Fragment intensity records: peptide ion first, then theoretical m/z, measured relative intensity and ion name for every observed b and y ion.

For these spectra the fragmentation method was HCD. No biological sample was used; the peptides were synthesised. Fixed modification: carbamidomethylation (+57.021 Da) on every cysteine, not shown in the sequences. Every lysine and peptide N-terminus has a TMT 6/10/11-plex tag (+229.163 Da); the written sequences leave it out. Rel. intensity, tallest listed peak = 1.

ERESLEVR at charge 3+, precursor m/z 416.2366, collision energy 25
175.119	0.19 "y1"
258.161	0.07 "b2²⁺"
258.661	0.02 "y4²⁺"
274.187	0.52 "y2"
322.682	0.07 "b3²⁺"
359.213	0.02 "b1"
366.198	0.03 "b4²⁺"
366.698	0.01 "y6²⁺"
403.230	0.14 "y3"
422.740	0.06 "b5²⁺"
444.749	0.04 "y7²⁺"
487.261	1.00 "b6²⁺"
516.314	0.06 "y4"
536.795	0.16 "b7²⁺"
603.346	0.07 "y5"
732.389	0.04 "y6"
973.515	0.02 "b6"

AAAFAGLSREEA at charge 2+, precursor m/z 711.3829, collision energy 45
301.207	0.98 "b1"
372.244	0.85 "b2"
443.282	1.00 "b3"
490.246	0.03 "y9²⁺"
504.241	0.08 "y4"
537.817	0.03 "b9²⁺"
590.350	0.75 "b4"
591.273	0.04 "y5"
602.338	0.03 "b10²⁺"
661.387	0.40 "b5"
704.357	0.04 "y6"
718.409	0.79 "b6"
761.379	0.11 "y7"
831.493	0.09 "b7"
832.416	0.08 "y8"
918.525	0.04 "b8"
979.484	0.09 "y9"
1050.521	0.09 "y10"
1121.559	0.08 "y11"

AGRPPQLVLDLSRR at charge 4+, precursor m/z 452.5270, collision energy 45
166.114	0.03 "y2²⁺"
175.119	1.00 "y1"
209.630	0.07 "y3²⁺"
257.669	0.14 "b3²⁺"
266.172	0.73 "y4²⁺"
301.207	0.21 "b1"
306.195	0.18 "b4²⁺"
323.685	0.02 "y5²⁺"
331.220	0.04 "y2"
354.721	0.12 "b5²⁺"
358.229	0.26 "b2"
380.227	0.05 "y6²⁺"
418.252	0.14 "y3"
418.751	0.50 "b6²⁺"
429.761	0.05 "y7²⁺"
475.293	0.28 "b7²⁺"
486.303	0.06 "y8²⁺"
524.827	0.11 "b8²⁺"
531.336	0.09 "y4"
550.333	0.03 "y9²⁺"
581.369	0.04 "b9²⁺"
598.859	0.07 "y10²⁺"
638.882	0.16 "b10²⁺"
646.363	0.04 "y5"
647.385	0.03 "y11²⁺"
708.435	0.02 "b5"
759.447	0.04 "y6"
836.494	0.04 "b6"
858.516	0.02 "y7"
949.578	0.04 "b7"
971.600	0.01 "y8"
1048.646	0.06 "b8"

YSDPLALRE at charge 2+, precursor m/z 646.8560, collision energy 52
148.060	0.02 "y1"
304.162	0.05 "y2"
393.234	0.17 "b1"
417.246	0.04 "y3"
480.266	0.16 "b2"
488.283	0.04 "y4"
595.292	1.00 "b3"
601.367	0.01 "y5"
692.345	0.13 "b4"
698.420	0.24 "y6"
805.429	0.06 "b5"
876.466	0.01 "b6"